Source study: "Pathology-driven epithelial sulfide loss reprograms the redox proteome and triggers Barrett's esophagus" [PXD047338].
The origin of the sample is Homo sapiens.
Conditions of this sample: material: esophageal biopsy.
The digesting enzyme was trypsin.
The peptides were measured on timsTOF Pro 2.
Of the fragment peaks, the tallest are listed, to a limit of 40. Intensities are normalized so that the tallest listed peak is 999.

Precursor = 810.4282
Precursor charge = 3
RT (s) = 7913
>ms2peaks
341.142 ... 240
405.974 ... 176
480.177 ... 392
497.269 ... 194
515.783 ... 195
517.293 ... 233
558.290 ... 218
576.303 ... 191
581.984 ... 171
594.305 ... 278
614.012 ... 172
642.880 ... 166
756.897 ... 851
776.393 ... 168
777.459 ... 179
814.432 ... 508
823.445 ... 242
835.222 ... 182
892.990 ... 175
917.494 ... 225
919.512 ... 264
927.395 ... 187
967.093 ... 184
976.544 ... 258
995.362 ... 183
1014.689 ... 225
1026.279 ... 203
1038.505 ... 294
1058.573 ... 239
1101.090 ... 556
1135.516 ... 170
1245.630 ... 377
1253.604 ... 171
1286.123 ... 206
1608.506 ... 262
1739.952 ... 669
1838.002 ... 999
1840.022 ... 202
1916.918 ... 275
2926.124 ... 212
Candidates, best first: not identified
Precursor neutral mass: 2428.263 Da